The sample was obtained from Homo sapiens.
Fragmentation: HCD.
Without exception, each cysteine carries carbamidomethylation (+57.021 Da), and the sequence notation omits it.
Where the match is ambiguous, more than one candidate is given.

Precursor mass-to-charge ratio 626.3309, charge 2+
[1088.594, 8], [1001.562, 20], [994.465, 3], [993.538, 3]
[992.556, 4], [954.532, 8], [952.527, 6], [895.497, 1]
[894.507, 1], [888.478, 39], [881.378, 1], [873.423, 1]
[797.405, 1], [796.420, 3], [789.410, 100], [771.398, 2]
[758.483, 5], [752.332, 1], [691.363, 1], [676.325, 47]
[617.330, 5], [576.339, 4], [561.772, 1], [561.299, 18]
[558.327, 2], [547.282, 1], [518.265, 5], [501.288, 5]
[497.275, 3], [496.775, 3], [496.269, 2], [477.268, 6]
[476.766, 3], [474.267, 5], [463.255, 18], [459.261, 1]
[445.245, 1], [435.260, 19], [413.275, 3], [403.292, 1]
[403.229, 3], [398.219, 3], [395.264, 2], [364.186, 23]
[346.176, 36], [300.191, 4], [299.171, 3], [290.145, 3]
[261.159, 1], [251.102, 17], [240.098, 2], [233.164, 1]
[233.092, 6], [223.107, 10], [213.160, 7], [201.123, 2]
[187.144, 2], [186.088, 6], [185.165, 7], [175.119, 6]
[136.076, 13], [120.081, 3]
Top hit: YSLVLDSALDR 99%
PTMs: none; Elemental formula: C55H90N14O19; Share of listed intensity explained: 83%; Bond coverage: 10 of 10; Measured neutral mass: 1250.647 Da; Order not shown by the fragments: none
Peak identities:
- 789.410: y7
- 676.325: y6
- 888.478: y8
- 346.176: b3-18
- 364.186: b3
- 1001.562: y9
- 435.260: a4
- 463.255: b4
- 561.299: y5
- 251.102: b2
- 136.076: Y immonium
- 223.107: a2
- 1088.594: y10
- 185.165: int. LV-28
- 213.160: int. LV
- 233.092: b2-18
- 175.119: y1
- 501.288: y9^2
- 617.330: parent-18^2
- 474.267: y4
- 300.191: int. SLV
- 576.339: b5
- 403.229: y3
- 290.145: y2
- 413.275: int. SLVL
- 201.123: int. SL
- 771.398: y7-18
- 558.327: b5-18
- 691.363: b6
- 445.245: b4-18